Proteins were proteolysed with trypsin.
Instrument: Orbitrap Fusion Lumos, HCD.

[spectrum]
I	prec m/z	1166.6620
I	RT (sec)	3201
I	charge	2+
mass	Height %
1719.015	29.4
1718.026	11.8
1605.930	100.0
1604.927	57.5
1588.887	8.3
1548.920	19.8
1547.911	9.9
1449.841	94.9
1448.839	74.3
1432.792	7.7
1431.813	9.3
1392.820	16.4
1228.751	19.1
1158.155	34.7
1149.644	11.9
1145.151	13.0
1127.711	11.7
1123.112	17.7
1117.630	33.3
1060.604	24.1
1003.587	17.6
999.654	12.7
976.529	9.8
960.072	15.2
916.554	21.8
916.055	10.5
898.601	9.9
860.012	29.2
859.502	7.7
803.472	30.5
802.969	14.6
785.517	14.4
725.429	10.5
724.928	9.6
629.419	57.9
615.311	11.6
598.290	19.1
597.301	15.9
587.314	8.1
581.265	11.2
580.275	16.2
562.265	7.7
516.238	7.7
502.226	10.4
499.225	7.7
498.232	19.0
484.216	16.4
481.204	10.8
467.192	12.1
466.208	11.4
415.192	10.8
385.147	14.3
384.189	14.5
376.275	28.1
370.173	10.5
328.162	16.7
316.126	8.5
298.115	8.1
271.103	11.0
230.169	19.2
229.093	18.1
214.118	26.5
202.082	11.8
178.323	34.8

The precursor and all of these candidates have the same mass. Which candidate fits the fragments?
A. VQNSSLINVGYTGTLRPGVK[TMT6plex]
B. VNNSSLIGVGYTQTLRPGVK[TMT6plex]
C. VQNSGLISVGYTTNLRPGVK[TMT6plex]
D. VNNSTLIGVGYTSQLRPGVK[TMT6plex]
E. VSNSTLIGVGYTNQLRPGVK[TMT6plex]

B, i.e. VNNSSLIGVGYTQTLRPGVK[TMT6plex]. Matching the b and y ions to the spectrum gives 6 for A, 20 for B, 4 for C, 8 for D and 4 for E.

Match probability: 0.99
Marked peaks: y_13+i at 1605.930, y_11+i at 1449.841, y_11 at 1448.839, y_4 at 629.419, y_13 at 1604.927, parent-NH3²⁺ at 1158.155, y_1 at 376.275, b_2 at 214.118, y_15²⁺+i at 916.554, whole tag at 230.169, y_9 at 1228.751, b_6-NH3 at 598.290, int. NN at 229.093, b_3 at 328.162, b_5-H2O at 484.216, b_6-H2O at 597.301, y_13²⁺ at 802.969, y_5 at 785.517, y_7 at 999.654, int. NS at 202.082, y_14 at 1718.026, y_8 at 1127.711, b_6 at 615.311, b_4 at 415.192, y_15²⁺ at 916.055, y_11²⁺+i at 725.429, b_5 at 502.226, y_6 at 898.601, y_12 at 1547.911, y_11²⁺ at 724.928, y_11-NH3 at 1431.813, int. NNS at 316.126, a_6 at 587.314, int. NNS-H2O at 298.115, y_14²⁺ at 859.502